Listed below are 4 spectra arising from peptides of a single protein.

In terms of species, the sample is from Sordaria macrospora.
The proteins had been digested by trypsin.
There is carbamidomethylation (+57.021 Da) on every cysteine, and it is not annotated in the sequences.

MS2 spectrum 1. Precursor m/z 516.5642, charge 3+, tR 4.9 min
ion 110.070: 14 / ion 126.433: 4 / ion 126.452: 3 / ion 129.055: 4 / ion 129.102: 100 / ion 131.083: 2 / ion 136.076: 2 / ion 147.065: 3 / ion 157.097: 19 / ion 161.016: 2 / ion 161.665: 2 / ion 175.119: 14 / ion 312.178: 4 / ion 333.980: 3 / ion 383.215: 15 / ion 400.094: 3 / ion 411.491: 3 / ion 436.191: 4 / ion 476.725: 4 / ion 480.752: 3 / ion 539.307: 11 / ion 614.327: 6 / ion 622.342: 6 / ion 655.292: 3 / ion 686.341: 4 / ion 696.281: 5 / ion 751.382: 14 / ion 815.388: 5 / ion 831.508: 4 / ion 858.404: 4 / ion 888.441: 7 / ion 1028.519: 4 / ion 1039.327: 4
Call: GVEYM[Oxidation]HEM[Oxidation]GVAHR
ID confidence: very strong
Other candidates: none in contention
Assigned peaks:
129.102  a2
157.097  b2
383.215  y3
110.070  imm H
751.382  y7-CH4SO
175.119  y1
539.307  y5
888.441  y8-CH4SO
622.342  y6-CH4SO
815.388  y7
476.725  y8++
686.341  y6
312.178  y2
136.076  imm Y

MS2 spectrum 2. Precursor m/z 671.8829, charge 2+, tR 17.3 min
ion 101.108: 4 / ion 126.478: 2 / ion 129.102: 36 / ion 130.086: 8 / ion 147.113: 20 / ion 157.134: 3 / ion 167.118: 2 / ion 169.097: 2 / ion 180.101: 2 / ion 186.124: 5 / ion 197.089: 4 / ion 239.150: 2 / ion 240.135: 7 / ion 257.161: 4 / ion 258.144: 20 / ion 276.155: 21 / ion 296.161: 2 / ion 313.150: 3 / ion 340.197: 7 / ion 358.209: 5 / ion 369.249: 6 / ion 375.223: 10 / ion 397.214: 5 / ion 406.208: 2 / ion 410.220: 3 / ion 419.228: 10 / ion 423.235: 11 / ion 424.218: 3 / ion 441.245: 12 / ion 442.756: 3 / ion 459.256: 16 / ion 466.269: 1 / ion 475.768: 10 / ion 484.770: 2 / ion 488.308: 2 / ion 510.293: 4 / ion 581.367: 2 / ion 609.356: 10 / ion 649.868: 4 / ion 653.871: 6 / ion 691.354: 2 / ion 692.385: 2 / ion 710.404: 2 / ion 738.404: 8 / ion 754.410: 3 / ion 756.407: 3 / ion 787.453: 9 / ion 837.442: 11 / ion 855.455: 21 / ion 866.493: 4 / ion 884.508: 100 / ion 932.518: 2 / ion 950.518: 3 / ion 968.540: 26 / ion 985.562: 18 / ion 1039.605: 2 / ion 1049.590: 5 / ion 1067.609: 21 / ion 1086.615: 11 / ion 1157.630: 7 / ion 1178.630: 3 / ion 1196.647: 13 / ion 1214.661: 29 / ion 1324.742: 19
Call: KGATTPPTTLVEK
ID confidence: very strong
Other candidates: none in contention
Assigned peaks:
884.508  y8
129.102  y1-H2O
1214.661  y12
968.540  b10
1067.609  b11
276.155  y2
855.455  b9
147.113  y1
258.144  y2-H2O
985.562  y9
459.256  b5
1196.647  b12
441.245  b5-H2O
837.442  b9-H2O
609.356  int. PPTTLV
419.228  b9-H2O++
475.768  b10-H2O++
375.223  y3
787.453  y7
130.086  y1-NH3
240.135  b3-NH3
340.197  b4-H2O
1157.630  y11
1049.590  b11-H2O
358.209  b4
186.124  b2
510.293  int. PPTTL
257.161  b3
101.108  a1
866.493  y8-H2O
1178.630  b12-H2O
442.756  y8++
754.410  b8
239.150  b3-H2O
488.308  y4
296.161  int. TPP
169.097  b2-NH3
484.770  b10++

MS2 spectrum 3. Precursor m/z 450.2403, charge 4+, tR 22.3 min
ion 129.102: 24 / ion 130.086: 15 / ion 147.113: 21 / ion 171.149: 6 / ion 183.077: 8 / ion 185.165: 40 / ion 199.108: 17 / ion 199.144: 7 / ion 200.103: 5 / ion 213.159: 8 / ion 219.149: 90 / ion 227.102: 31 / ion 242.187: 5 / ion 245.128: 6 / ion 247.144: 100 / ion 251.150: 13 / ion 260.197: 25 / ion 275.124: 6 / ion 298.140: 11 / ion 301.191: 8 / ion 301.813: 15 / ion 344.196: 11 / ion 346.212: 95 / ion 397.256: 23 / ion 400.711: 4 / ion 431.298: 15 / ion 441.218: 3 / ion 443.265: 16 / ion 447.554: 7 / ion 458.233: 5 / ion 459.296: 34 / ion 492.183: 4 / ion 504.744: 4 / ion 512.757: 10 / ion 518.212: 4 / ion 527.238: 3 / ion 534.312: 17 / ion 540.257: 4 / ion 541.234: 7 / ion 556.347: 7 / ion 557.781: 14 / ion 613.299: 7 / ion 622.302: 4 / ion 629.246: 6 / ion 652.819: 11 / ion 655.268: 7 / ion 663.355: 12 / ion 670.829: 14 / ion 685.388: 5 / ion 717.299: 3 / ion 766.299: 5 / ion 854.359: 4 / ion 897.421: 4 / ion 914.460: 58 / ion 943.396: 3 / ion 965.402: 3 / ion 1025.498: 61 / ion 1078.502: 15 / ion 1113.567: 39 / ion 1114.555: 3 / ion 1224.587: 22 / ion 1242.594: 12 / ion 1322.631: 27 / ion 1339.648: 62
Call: FVVIPEAQGGHEHHLK
ID confidence: very strong
Other candidates: none in contention
Assigned peaks:
247.144  b2
346.212  b3
219.149  a2
1339.648  y12
1025.498  y9-NH3
914.460  y8
185.165  int. VI-CO
459.296  b4
227.102  int. PE
1322.631  y12-NH3
260.197  y2
129.102  y1-H2O
397.256  y3
1224.587  y11-H2O
147.113  y1
534.312  y4
199.108  int. PE-CO
130.086  y1-NH3
431.298  a4
251.150  int. HL
663.355  y5
1242.594  y11
298.140  int. PEA
512.757  y9-H2O++
213.159  int. VI
556.347  b5
199.144  int. VV
275.124  int. HH
171.149  int. VV-CO
242.187  y2-H2O
200.103  int. AQ
685.388  b6
400.711  y6++

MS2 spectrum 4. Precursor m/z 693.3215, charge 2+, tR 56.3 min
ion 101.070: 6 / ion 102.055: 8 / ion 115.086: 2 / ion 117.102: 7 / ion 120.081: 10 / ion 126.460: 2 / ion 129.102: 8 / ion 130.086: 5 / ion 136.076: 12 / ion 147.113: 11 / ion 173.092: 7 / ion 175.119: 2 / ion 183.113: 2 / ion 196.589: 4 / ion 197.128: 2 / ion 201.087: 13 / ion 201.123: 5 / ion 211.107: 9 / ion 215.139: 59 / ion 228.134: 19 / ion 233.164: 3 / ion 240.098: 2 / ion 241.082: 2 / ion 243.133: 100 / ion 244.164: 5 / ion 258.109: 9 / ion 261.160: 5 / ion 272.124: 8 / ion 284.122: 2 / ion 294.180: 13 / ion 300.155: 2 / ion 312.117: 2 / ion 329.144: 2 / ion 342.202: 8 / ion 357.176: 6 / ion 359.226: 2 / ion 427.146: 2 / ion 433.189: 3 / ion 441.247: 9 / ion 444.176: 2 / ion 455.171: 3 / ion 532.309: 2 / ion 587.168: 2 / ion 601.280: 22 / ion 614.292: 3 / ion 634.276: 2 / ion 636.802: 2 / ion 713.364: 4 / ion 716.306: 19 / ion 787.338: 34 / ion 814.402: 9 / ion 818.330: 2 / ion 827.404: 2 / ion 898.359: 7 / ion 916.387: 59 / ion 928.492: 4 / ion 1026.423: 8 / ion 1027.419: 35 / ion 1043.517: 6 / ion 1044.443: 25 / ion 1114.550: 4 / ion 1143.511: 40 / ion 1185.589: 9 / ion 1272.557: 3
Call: LEVQEADCFFK
ID confidence: very strong
Other candidates: none in contention
Assigned peaks:
243.133  b2
916.387  y7
215.139  a2
1143.511  y9
1027.419  y8-NH3
787.338  y6
1044.443  y8
601.280  y4
716.306  y5
228.134  int. VQ
201.087  int. EA
294.180  y2
147.113  y1
120.081  imm F
441.247  y3
258.109  int. QE
342.202  b3
1026.423  y8-H2O
102.055  imm E
129.102  y1-H2O
173.092  int. EA-CO
101.070  imm Q
357.176  int. EVQ
130.086  y1-NH3
1272.557  y10
455.171  int. CFF
240.098  int. QE-H2O
329.144  int. QEA

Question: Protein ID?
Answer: non-specific serine/threonine protein kinase (SMACR_05353, A0A8S8ZZ01).

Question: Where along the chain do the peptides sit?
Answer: FVVIPEAQGGHEHHLK (131-146), KGATTPPTTLVEK (199-211), LEVQEADCFFK (314-324), GVEYMHEMGVAHR (329-341).

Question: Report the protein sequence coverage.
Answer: Sequence coverage is 11% (53 of 497 residues).